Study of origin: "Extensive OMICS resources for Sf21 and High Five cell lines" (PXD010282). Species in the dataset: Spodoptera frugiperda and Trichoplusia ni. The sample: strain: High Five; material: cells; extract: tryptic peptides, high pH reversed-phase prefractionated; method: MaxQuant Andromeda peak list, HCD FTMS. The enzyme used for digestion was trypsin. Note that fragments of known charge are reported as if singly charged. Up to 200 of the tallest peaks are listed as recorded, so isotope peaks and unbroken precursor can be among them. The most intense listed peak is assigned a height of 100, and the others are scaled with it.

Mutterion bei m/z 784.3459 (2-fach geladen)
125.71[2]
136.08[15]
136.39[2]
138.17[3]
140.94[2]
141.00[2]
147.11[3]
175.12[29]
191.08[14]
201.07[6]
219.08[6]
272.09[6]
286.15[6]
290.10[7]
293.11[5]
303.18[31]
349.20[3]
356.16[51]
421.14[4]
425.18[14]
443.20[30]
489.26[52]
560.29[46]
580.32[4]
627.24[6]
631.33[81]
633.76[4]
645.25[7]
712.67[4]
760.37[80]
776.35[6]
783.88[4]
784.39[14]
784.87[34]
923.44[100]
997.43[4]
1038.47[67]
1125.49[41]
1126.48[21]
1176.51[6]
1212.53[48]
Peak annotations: Y immonium (136.08); y1 (175.12); int. MS-CO (191.08); int. MS-H2O (201.07); int. MS (219.08); int. SSD-H2O (272.09); y2-NH3 (286.15); int. SSD (290.10); int. YE (293.11); y2 (303.18); b3 (356.16); int. MSSD (421.14); b4-H2O (425.18); b4 (443.20); y3 (489.26); y4 (560.29); b6-H2O (627.24); y5 (631.33); b6 (645.25); y6 (760.37); y7 (923.44); y8 (1038.47); y9 (1125.49); y10 (1212.53)
Candidate peptides:
1. [Gln->pyro-Glu]-QLMSSDYEAAWQR, probability 99%
Modified residues: cyclisation to pyroglutamate on the N-terminus
Calculated mass: 1566.6773 Da
Backbone bonds with an ion: 10 of 12
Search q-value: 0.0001
Protein match: 15-hydroxyprostaglandin dehydrogenase [NAD(+)] (LOC113498161, A0A7E5VZY3)
Protein's organism: Trichoplusia ni
Order taken from the database: Q1-M3